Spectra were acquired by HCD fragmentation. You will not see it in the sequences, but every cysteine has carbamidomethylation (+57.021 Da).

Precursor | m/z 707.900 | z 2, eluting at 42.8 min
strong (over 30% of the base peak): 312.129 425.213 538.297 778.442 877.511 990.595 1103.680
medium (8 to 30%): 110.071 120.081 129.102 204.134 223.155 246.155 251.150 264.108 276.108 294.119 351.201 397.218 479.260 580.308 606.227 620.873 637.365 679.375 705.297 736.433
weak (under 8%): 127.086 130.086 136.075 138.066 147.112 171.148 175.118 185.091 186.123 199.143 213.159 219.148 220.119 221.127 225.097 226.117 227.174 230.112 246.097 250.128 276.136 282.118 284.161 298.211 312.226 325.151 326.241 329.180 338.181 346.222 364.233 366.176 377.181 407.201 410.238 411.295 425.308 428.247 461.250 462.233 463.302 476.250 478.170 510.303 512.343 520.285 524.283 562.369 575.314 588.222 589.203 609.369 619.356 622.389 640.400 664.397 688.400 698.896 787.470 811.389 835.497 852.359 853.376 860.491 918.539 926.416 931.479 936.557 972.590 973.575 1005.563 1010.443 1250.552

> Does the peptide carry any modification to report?
Modifications to report: none.

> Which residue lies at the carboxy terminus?
K, lysine.

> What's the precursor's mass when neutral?
Mass (neutral) 1413.785 Da, computed as (m/z − 1.00728) × 2.

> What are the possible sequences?
SSHILVVVTQFGK (very likely)

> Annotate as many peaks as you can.
147.11 -> y1; 204.13 -> y2; 351.20 -> y3; 479.26 -> y4; 580.31 -> y5; 679.38 -> y6; 778.44 -> y7; 877.51 -> y8; 990.60 -> y9; 1103.68 -> y10; 620.87 -> y11++; 312.13 -> b3; 425.21 -> b4; 538.30 -> b5; 637.37 -> b6; 736.43 -> b7; 835.50 -> b8; 936.56 -> b9; 129.10 -> y1-H2O; 130.09 -> y1-NH3; 186.12 -> y2-H2O; 461.25 -> y4-H2O; 462.23 -> y4-NH3; 860.49 -> y8-NH3; 972.59 -> y9-H2O; 973.58 -> y9-NH3; 294.12 -> b3-H2O; 407.20 -> b4-H2O; 520.29 -> b5-H2O; 619.36 -> b6-H2O; 918.54 -> b9-H2O; 397.22 -> a4; 510.30 -> a5; 609.37 -> a6; 698.90 -> parent-H2O++; 171.15 -> int VV-CO; 199.14 -> int VV; 213.16 -> int LV; 223.16 -> int HI-CO; 225.10 -> int SH; 227.17 -> int IL; 230.11 -> int TQ; 251.15 -> int HI; 276.14 -> int QF; 298.21 -> int VVV; 312.23 -> int LVV; 326.24 -> int ILV; 329.18 -> int VTQ; 338.18 -> int SHI; 364.23 -> int HIL; 377.18 -> int TQF; 411.30 -> int LVVV; 425.31 -> int ILVV; 428.25 -> int VVTQ; 463.30 -> int HILV; 476.25 -> int VTQF; 110.07 -> Imm-H; 120.08 -> Imm-F

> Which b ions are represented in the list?
b3, b4, b5, b6, b7, b8 and b9.

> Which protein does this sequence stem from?
Proteasome assembly chaperone 3 (PSMG3, Q9BT73), residues 29 to 41.

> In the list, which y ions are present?
y1, y2, y3, y4, y5, y6, y7, y8, y9, y10 and y11.